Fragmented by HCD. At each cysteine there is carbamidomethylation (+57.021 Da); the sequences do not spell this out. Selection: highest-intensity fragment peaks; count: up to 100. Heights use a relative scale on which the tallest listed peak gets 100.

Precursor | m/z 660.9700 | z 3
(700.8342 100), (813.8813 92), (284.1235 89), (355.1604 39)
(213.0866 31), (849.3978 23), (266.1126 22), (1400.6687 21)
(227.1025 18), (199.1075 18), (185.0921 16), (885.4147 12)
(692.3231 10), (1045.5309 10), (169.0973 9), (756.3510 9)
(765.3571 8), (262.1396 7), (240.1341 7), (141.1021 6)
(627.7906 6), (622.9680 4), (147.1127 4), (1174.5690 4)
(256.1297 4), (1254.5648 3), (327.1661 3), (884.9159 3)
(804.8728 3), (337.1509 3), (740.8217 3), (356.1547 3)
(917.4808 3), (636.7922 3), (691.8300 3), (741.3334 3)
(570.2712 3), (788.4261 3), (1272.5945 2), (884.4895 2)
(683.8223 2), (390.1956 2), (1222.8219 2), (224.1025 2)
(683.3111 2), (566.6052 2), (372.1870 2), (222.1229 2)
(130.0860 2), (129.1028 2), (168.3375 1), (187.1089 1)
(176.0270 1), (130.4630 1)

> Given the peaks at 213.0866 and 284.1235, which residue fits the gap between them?
Between the peaks lies a gap of 71.0369, matching alanine (A), for which the residue mass is 71.0371.

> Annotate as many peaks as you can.
141.1021 int. PA-CO, 169.0973 int. PA, 185.0921 a2, 199.1075 int. PE-CO, 213.0866 b2, 227.1025 int. PE, 240.1341 int. PAA, 256.1297 a3, 266.1126 b3-H2O, 284.1235 b3, 327.1661 a4, 337.1509 b4-H2O, 355.1604 b4, 566.6052 y15³⁺, 691.8300 y12-H2O²⁺, 692.3231 y12-NH3²⁺, 700.8342 y12²⁺, 756.3510 y13-H2O²⁺, 765.3571 y13²⁺, 788.4261 y7, 804.8728 y14-H2O²⁺, 813.8813 y14²⁺, 849.3978 y15²⁺, 884.9159 y16²⁺, 1045.5309 y9, 1174.5690 y10, 1400.6687 y12

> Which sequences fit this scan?
DPAAPEPEEQEERKPSAT 0.90